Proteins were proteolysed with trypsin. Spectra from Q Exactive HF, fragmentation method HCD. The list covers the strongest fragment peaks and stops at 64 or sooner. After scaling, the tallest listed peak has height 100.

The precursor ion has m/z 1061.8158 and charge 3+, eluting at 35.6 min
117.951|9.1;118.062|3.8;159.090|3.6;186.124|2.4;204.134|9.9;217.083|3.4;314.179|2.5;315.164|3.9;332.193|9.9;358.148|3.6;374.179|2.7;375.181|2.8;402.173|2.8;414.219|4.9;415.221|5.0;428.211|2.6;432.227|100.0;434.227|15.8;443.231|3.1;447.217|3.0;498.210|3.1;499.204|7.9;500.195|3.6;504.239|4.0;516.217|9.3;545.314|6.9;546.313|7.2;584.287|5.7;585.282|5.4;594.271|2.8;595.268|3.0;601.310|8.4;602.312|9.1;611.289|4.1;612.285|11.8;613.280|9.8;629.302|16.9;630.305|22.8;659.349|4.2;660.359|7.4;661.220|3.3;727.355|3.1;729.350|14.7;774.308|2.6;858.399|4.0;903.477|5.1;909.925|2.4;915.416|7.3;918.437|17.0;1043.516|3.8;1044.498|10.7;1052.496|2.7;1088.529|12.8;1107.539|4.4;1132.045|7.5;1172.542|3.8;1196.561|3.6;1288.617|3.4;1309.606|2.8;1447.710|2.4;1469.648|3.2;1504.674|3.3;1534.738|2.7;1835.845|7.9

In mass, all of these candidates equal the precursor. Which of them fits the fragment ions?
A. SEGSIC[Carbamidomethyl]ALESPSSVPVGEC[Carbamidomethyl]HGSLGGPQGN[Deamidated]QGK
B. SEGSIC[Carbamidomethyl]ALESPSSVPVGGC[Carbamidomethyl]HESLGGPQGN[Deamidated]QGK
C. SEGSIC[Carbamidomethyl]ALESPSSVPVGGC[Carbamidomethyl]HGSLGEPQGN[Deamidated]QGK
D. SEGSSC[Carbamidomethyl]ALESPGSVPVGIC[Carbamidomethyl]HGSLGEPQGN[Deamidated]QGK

SEGSSC[Carbamidomethyl]ALESPGSVPVGIC[Carbamidomethyl]HGSLGEPQGN[Deamidated]QGK, choice D. Matched b and y ions: 7 for A, 10 for B, 11 for C and 17 for D.

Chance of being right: 0.98
Matched peaks: 186.124: y2-H2O | 204.134: y2 | 217.083: b2 | 314.179: y3-H2O | 315.164: y3-NH3 | 332.193: y3 | 447.217: y4 | 504.239: y5 | 661.220: b7-H2O | 729.350: y7 | 774.308: b8-H2O | 858.399: y8 | 909.925: y18-NH3 2+ | 915.416: y9 | 918.437: y18 2+ | 1088.529: y22 2+ | 1132.045: y23 2+ | 1172.542: y12 | 1196.561: y24 2+ | 1288.617: y26 2+ | 1309.606: y13 | 1469.648: y14 | 1835.845: y18